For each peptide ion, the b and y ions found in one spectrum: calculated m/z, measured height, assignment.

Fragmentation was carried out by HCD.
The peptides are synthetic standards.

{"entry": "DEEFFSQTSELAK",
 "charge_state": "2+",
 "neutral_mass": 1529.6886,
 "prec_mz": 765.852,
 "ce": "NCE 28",
 "m_z": [147.1128,218.1499,245.0768,331.2340,374.1194,460.2766,505.7613,521.1878,547.3086,579.2955,648.3563,668.2562,708.3381,755.2883,776.4149,863.4469,984.3945,1010.5153,1157.5837,1286.6263],
 "RelativeIntensity": [0.11,0.12,0.74,0.09,1.00,0.06,0.03,0.28,0.12,0.04,0.24,0.06,0.01,0.02,0.19,0.85,0.01,0.71,0.32,0.07],
 "annotation": ["y1","y2","b2","y3","b3","y4","y9 2+","b4","y5","y10 2+","y6","b5","y12 2+","b6","y7","y8","b8","y9","y10","y11"]}

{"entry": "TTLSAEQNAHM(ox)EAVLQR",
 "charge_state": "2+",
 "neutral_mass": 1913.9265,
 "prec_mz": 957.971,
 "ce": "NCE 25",
 "m_z": [175.1190,303.1775,403.2187,416.2616,515.3300,586.3671,603.2985,656.8250,715.4097,721.3463,756.8648,800.3808,856.9229,862.4451,907.4467,916.4371,999.5040,1053.4960,1070.5411,1184.5841,1200.5314,1312.6427,1329.5740,1400.6111,1441.6852,1499.6794,1612.7635,1740.8221],
 "RelativeIntensity": [0.54,0.46,0.19,1.00,0.58,0.38,0.19,0.19,0.27,0.50,0.42,0.96,0.77,0.42,0.19,0.42,0.77,0.42,0.54,0.85,0.19,0.54,0.35,0.19,0.31,0.73,0.23,0.31],
 "annotation": ["y1","y2","b4","y3","y4","y5","b6","y11 2+","y6","y12 2+","y13 2+","y14 2+","y15 2+","y7","y16 2+","b9","y8","b10","y9","y10","b11","y11","b12","b13","y12","b14","b15","b16"]}

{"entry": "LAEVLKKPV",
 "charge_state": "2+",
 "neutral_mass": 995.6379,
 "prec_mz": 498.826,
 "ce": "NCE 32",
 "m_z": [118.0863,185.1284,215.1390,292.7101,314.1711,342.2444,343.2340,406.7657,413.2395,440.2867,442.2842,471.3289,526.3235,584.4130,654.4185,683.4814,782.5134,812.5240,883.5612],
 "RelativeIntensity": [0.02,0.99,1.00,0.03,0.70,0.17,0.48,0.45,0.39,0.03,0.80,0.33,0.08,0.46,0.02,0.33,0.17,0.32,0.18],
 "annotation": ["y1","b2","y2","y5 2+","b3","y6 2+","y3","y7 2+","b4","b8 2+","y8 2+","y4","b5","y5","b6","y6","b7","y7","y8"]}

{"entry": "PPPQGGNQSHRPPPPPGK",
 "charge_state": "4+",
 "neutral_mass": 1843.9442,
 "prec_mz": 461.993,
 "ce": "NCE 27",
 "m_z": [147.1128,195.1128,301.1870,345.2027,386.1917,398.2398,418.5427,420.2242,423.2532,437.9021,450.8936,456.9092,475.9164,477.2456,483.2445,491.7827,495.2926,515.5954,534.2671,535.2987,550.9535,566.9535,578.7839,583.3044,599.3280,627.3104,648.3100,656.3495,675.8367,689.3981,713.3709],
 "RelativeIntensity": [0.10,0.10,0.10,0.10,0.10,0.20,0.27,0.10,0.07,0.03,0.30,0.03,0.07,0.03,0.20,0.30,0.10,0.07,0.07,0.43,1.00,0.17,0.17,0.87,0.10,0.07,0.07,0.03,0.07,0.10,0.17],
 "annotation": ["y1","b2","y3","y7 2+","b11 3+","y4","b12 3+","b4","y8 2+","y12 3+","b13 3+","y13 3+","y14 3+","b5","b14 3+","y9 2+","y5","b15 3+","b6","y10 2+","y16 3+","b17 3+","b11 2+","y17 3+","y11 2+","b12 2+","b7","y12 2+","b13 2+","y7","y14 2+"]}

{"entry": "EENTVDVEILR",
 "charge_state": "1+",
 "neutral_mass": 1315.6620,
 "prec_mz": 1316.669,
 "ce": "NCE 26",
 "m_z": [175.1190,288.2030,401.2871,530.3297,573.2515,629.3981,688.2784,744.4250,787.3469,843.4935,916.3894,944.5411,1029.4735,1058.5841,1142.5576,1187.6266],
 "RelativeIntensity": [0.18,0.03,0.18,0.04,0.02,1.00,0.02,0.05,0.03,0.03,0.06,0.03,0.04,0.21,0.03,0.10],
 "annotation": ["y1","y2","y3","y4","b5","y5","b6","y6","b7","y7","b8","y8","b9","y9","b10","y10"]}

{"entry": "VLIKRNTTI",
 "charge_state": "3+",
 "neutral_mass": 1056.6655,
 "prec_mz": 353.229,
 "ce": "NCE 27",
 "m_z": [132.1019,213.1598,233.1496,366.7218,413.2689,423.2638,463.7927,479.8058,604.3413,724.4828,732.4363,845.5203],
 "RelativeIntensity": [0.40,0.34,0.12,0.34,0.03,1.00,0.05,0.96,0.21,0.01,0.70,0.13],
 "annotation": ["y1","b2","y2","y6 2+","b7 2+","y7 2+","b8 2+","y8 2+","y5","b6","y6","y7"]}

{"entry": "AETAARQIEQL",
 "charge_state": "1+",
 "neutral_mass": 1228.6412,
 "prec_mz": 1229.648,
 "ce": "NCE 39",
 "m_z": [201.0870,260.1605,302.1347,373.1718,444.2089,600.3100,728.3686,786.4468,841.4526,857.4839,928.5211,970.4952,1029.5687,1098.5538],
 "RelativeIntensity": [0.56,0.07,0.70,0.46,0.48,1.00,0.15,0.09,0.11,0.09,0.11,0.56,0.39,0.15],
 "annotation": ["b2","y2","b3","b4","b5","b6","b7","y6","b8","y7","y8","b9","y9","b10"]}

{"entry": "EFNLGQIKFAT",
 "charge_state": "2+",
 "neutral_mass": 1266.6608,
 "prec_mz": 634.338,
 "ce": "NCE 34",
 "m_z": [120.0655,191.1026,277.1183,338.1711,391.1612,466.2660,504.2453,539.2900,561.2667,579.3501,689.3253,707.4086,764.4301,802.4094,877.5142,930.5043,991.5571,1077.5728,1148.6099],
 "RelativeIntensity": [0.63,0.21,0.77,0.09,0.86,1.00,0.14,0.02,0.05,0.33,0.09,0.07,0.63,0.12,0.14,0.02,0.16,0.09,0.05],
 "annotation": ["y1","y2","b2","y3","b3","y4","b4","b9 2+","b5","y5","b6","y6","y7","b7","y8","b8","y9","b9","b10"]}

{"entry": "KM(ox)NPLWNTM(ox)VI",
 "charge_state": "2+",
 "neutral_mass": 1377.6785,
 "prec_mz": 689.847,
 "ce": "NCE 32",
 "m_z": [132.1019,231.1703,276.1376,378.2057,390.1806,393.7020,450.7234,501.2473,574.7650,593.2963,600.3174,779.3756,786.3967,900.4396,1001.4873,1148.5227,1247.5912],
 "RelativeIntensity": [0.22,0.58,0.20,0.22,0.54,0.09,0.11,0.63,0.20,0.07,1.00,0.07,0.89,0.41,0.30,0.31,0.06],
 "annotation": ["y1","y2","b2","y3","b3","b6 2+","b7 2+","b8 2+","b9 2+","y5","b5","y6","b6","b7","b8","b9","b10"]}

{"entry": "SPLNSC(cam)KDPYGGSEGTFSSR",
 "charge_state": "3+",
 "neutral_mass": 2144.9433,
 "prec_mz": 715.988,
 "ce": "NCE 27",
 "m_z": [175.1190,185.0921,262.1510,298.1761,349.1830,392.1852,412.2191,435.7012,451.7055,464.2120,492.7227,496.2514,499.2511,500.2318,574.2543,581.7635,597.2991,610.2742,622.7808,638.7850,654.3206,659.2817,680.2942,682.3010,744.3417,746.8223,775.3330,783.3632,787.3767,824.3570,825.8569,867.8730,870.3952,902.4036,924.8945,927.4166,981.4365,984.4381,986.4231,999.4564,1147.5015,1162.5198,1219.5413,1244.5542,1276.5626,1359.5812],
 "RelativeIntensity": [0.04,0.35,0.05,0.21,0.15,0.02,0.18,0.03,0.14,0.03,0.03,0.21,0.09,0.24,0.03,0.19,0.16,0.13,0.37,0.12,0.82,0.04,0.03,0.10,0.09,0.09,0.03,0.32,0.06,0.15,0.01,0.31,0.21,0.33,0.52,0.33,0.31,1.00,0.09,0.04,0.12,0.09,0.04,0.24,0.03,0.06],
 "annotation": ["y1","b2","y2","b3","y3","y7 2+","b4","y8 2+","b8 2+","y9 2+","y10 2+","y4","b5","b9 2+","y11 2+","b10 2+","y5","b11 2+","y12 2+","b12 2+","y6","b6","y13 2+","b13 2+","y14 2+","b14 2+","b15 2+","y7","b7","y15 2+","b16 2+","y16 2+","y8","b8","y17 2+","y9","y18 2+","y10","b19 2+","b9","y11","b10","b11","y12","b12","y13"]}

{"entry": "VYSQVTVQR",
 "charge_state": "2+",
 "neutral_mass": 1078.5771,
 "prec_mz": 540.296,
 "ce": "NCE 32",
 "m_z": [175.1190,263.1390,303.1775,350.1711,402.2459,478.2296,490.7616,503.2936,602.3621,730.4206,817.4526,980.5160],
 "RelativeIntensity": [0.06,0.20,0.05,0.03,0.07,0.03,0.01,0.35,0.33,0.16,1.00,0.13],
 "annotation": ["y1","b2","y2","b3","y3","b4","y8 2+","y4","y5","y6","y7","y8"]}

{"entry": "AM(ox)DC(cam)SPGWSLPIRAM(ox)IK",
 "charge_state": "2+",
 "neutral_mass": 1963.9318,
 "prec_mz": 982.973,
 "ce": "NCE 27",
 "m_z": [147.1128,219.0798,260.1969,334.1067,407.2323,478.2694,494.1374,581.1694,634.3705,692.8921,736.4081,816.4235,844.5073,853.3784,873.9370,909.9204,921.3229,957.5914,1008.3550,1044.6234,1121.4391,1230.7028,1287.7242,1384.7770,1471.8090],
 "RelativeIntensity": [0.15,0.16,0.12,0.26,0.07,0.07,0.09,0.26,0.14,0.46,0.17,0.63,1.00,0.08,0.33,0.13,0.18,0.23,0.11,0.50,0.11,0.11,0.10,0.74,0.11],
 "annotation": ["y1","b2","y2","b3","y3","y4","b4","b5","y5","y12 2+","y13 2+","y14 2+","y7","b15 2+","y15 2+","b16 2+","b8","y8","b9","y9","b10","y10","y11","y12","y13"]}

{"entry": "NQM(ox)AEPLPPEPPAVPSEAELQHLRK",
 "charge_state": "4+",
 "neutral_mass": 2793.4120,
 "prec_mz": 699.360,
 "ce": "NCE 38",
 "m_z": [147.1128,243.1088,303.2139,390.1442,397.7534,416.2980,461.1813,462.2747,553.3569,557.9774,590.2239,654.3569,665.6935,681.4155,687.2767,703.8912,787.9361,794.4995,800.3607,836.4625,923.5421,994.5792,1210.6538,1307.7067,1406.7750,1574.8649],
 "RelativeIntensity": [0.30,0.32,0.08,0.30,0.06,0.11,0.23,0.05,0.23,0.14,0.51,0.62,0.21,0.31,0.11,0.11,0.18,0.25,0.27,0.73,0.14,0.19,0.13,1.00,0.09,0.06],
 "annotation": ["y1","b2","y2","b3","y6 2+","y3","b4","y7 2+","y4","y15 3+","b5","y11 2+","y18 3+","y5","b6","y12 2+","y14 2+","y6","b7","y15 2+","y7","y8","y10","y11","y12","y14"]}

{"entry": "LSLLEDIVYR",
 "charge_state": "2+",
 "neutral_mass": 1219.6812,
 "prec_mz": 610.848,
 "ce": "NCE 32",
 "m_z": [175.1190,201.1234,314.2074,338.1823,437.2507,550.3348,665.3617,671.3610,794.4043,907.4883,1020.5724,1107.6045],
 "RelativeIntensity": [0.11,0.26,0.13,0.08,0.11,0.19,0.37,0.03,1.00,0.73,0.33,0.36],
 "annotation": ["y1","b2","b3","y2","y3","y4","y5","b6","y6","y7","y8","y9"]}